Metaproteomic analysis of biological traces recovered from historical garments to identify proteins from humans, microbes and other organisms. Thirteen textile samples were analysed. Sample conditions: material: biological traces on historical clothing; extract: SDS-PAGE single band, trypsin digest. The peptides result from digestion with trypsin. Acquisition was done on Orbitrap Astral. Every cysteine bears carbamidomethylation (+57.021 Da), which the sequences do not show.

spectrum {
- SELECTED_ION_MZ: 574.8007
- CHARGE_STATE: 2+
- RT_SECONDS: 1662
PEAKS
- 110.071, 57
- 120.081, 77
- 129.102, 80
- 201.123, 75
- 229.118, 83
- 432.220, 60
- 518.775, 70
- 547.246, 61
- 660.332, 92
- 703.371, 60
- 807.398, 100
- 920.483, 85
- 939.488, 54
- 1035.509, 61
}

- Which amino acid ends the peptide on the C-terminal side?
  R = arginine.

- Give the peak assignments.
  y4+ = 432.220; y5+ = 547.246; y6+ = 660.332; y7+ = 807.398; y8+ = 920.483; y9+ = 1035.509; b2+ = 229.118; a2+ = 201.123; F immonium = 120.081

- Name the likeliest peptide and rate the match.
  IDIFLDAEGR (99%)

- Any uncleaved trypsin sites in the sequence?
  Missed cleavages: none.